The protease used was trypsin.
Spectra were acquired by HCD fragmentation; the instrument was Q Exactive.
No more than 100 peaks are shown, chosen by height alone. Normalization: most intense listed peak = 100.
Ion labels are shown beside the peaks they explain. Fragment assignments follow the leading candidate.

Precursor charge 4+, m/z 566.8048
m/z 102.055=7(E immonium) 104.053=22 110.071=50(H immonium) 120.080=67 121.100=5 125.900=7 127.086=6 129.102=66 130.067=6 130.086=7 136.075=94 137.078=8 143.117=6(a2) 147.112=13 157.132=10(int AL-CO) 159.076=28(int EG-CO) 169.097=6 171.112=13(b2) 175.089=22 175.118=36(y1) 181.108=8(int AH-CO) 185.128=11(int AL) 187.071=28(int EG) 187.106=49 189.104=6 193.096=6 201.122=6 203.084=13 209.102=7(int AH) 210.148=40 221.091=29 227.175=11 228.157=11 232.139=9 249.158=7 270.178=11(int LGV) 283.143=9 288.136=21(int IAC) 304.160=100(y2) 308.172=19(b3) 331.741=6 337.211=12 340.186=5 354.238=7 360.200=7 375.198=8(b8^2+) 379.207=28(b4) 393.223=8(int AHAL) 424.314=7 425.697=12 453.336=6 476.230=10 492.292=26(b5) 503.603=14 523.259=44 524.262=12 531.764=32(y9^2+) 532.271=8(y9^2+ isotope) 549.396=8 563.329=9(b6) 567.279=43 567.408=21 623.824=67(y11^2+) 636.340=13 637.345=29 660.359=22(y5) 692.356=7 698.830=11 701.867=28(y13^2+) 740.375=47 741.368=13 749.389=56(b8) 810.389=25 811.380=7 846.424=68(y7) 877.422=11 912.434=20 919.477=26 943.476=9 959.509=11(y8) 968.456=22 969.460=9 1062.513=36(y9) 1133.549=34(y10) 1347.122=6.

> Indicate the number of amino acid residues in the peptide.
Number of residues: 22.

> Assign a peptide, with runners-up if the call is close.
VAHALAEGLGVIACIGEKLDER
Probability correct: 0.99